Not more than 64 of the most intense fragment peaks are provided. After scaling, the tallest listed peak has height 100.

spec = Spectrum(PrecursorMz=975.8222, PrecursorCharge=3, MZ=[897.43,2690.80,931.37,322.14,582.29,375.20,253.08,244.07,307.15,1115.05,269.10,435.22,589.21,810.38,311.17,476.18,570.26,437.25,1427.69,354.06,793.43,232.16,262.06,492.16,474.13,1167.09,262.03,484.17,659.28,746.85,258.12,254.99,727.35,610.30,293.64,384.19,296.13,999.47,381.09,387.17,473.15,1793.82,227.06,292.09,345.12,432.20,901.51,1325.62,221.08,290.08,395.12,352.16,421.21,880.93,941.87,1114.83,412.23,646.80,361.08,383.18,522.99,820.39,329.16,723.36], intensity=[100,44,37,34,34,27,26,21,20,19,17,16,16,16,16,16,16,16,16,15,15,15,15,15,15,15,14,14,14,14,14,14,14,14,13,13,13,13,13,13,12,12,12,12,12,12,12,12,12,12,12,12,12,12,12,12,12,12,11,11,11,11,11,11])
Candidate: LTNGNVVSAYIPGEGHDAQEHSIVYVR, 0.60 / anything else, 0.40
Measured neutral mass: 2924.445 Da
Annotation:
m/z 897.43: y16^2+
m/z 582.29: b6-NH3
m/z 311.17: b3-H2O
m/z 437.25: y3
m/z 727.35: y12^2+
m/z 820.39: y14^2+

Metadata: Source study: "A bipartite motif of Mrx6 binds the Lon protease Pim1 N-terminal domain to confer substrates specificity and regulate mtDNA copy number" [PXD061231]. Species sampled: Saccharomyces cerevisiae. Sample conditions: material: mitochondria. Digested with trypsin. Instrument: impact II. These are deconvoluted peaks, so an ion of higher charge, the precursor included, can appear at its 1+ m/z.